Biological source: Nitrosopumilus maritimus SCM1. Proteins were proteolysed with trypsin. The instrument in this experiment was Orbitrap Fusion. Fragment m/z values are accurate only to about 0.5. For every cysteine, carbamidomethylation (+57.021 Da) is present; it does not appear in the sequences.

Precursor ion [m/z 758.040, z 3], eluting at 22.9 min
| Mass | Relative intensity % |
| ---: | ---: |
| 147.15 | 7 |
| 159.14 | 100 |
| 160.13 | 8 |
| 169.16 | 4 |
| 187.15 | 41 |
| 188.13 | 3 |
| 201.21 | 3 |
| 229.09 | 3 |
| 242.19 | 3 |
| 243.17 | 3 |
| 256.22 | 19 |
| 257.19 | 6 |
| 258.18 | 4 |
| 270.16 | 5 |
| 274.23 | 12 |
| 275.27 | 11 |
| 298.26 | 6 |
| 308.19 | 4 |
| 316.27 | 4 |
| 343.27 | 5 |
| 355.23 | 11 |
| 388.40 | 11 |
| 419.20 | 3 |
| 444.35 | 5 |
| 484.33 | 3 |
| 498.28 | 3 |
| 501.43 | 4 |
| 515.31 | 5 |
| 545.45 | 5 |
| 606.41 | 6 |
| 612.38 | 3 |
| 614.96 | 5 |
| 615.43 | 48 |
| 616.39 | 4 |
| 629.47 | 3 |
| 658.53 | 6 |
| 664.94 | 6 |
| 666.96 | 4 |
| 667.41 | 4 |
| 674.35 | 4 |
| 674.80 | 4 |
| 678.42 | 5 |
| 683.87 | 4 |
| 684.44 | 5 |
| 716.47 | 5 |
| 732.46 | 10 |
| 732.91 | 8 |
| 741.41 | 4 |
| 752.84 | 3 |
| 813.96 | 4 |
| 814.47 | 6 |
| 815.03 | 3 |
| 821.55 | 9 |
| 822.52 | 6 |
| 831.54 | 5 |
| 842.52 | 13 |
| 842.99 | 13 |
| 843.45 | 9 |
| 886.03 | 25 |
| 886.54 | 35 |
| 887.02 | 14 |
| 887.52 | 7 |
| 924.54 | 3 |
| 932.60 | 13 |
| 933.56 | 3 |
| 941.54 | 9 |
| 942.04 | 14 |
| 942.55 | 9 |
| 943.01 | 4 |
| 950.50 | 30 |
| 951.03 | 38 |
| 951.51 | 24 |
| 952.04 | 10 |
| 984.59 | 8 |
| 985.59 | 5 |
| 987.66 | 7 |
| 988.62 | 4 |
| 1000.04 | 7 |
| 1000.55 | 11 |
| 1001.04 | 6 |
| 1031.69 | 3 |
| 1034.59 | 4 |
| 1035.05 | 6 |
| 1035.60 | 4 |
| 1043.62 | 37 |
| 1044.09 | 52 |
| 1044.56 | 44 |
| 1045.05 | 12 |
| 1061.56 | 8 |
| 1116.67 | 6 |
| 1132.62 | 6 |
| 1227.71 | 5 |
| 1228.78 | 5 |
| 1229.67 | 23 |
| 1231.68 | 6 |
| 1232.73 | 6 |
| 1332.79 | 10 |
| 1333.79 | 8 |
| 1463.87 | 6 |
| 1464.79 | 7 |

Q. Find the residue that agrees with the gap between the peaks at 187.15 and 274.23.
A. The gap amounts to 87.08; the matching residue is serine (S) at residue mass 87.03.

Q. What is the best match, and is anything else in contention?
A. {"SVSVESGYMTDETKEQILQK": 0.99}

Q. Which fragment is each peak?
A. y1 (147.15), a2 (159.14), b2-H2O (169.16), b2 (187.15), b3-H2O (256.22), b3 (274.23), b4-H2O (355.23), y3 (388.40), y4 (501.43), y5 (629.47), y11++ (666.96), y12++ (732.46), y14++ (842.52), y15++ (886.03), y7 or b16++ (886.54), y16-H2O++ (941.54), y16++ (950.50), y8 (987.66), y8 13C (988.62), y18++ (1043.62), y9 (1116.67), y10 (1231.68), y11 (1332.79), y11 13C (1333.79), y12 (1463.87), y12 13C (1464.79)

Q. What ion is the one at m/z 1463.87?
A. Ion: y12. m/z: 1463.87. Corresponds to the last 12 residues (MTDETKEQILQK), charge 1+.